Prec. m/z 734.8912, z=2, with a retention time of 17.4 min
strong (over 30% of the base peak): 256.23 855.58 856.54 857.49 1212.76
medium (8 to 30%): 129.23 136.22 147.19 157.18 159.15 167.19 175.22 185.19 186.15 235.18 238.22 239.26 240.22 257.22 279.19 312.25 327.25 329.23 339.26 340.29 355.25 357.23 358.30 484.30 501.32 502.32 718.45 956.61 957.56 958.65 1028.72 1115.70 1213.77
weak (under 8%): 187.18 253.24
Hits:
  ASVPSATPASVPGTAR, probability 90%
PTMs: none
Formula: C62H105N19O22
Calculated mass: 1467.7682 Da
Precursor error: -0.2 ppm
Backbone bonds with an ion: 6 of 15
Fragment annotation:
m/z 157.18: y1-H2O
m/z 159.15: b2
m/z 175.22: y1
m/z 240.22: b3-H2O
m/z 327.25: a4
m/z 329.23: y3-H2O
m/z 355.25: b4
m/z 484.30: y5-NH3
m/z 501.32: y5
m/z 855.58: y9
m/z 956.61: y10

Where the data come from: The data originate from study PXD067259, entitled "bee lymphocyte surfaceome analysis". Sample from Apis mellifera. Hemolymph hemocytes pelleted, washed with EDTA-DPBS or EDTA-ABC, cell-surface shaving with trypsin 1 h at 37°C, supernatant further digested 16 h, Omix tip cleanup; nano LC (uPAC column) on Orbitrap Exploris 240, 60 min DDA shotgun. Experimental condition: material: hemocytes; extract: cell-surface tryptic shaving peptides. Peptides were generated by digestion with trypsin. Mass spectrometer Orbitrap Exploris 240, fragmentation HCD. The fragment scans are low resolution (about ±0.5 m/z).